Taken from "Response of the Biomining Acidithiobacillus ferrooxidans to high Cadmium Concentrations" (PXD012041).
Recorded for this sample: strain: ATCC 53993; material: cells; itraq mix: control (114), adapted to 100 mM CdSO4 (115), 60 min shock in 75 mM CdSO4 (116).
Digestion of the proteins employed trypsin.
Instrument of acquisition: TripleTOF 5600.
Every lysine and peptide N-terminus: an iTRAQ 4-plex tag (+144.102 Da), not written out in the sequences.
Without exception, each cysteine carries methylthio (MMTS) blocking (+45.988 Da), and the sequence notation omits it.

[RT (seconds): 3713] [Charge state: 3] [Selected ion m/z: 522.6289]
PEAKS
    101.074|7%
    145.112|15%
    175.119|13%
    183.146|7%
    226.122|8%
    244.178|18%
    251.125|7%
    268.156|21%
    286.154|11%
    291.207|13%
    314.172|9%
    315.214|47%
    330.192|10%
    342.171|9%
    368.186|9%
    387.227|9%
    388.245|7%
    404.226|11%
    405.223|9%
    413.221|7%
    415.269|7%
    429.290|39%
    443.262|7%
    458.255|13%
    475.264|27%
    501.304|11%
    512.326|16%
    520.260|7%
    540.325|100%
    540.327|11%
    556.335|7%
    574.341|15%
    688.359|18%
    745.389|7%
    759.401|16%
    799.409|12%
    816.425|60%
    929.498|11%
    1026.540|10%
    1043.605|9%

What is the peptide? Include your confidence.
VAPQPLGANVATQR (confidence 99%)

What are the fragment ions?
175.12: y1+
244.18: b1+
286.15: y2-NH3+
315.21: b2+
404.23: y3+
475.26: y4+
540.33: b4+
574.34: y5+
759.40: y7+
799.41: y8-NH3+
816.43: y8+

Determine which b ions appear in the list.
b1, b2 and b4.

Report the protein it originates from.
OmpA-like domain-containing protein (DN052_11030, A0A2W1K2S9), residues 238 to 251 (not unique: other genes encoding it, 1).

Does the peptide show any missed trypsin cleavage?
Zero missed sites.

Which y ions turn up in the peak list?
y1, y3, y4, y5, y7 and y8.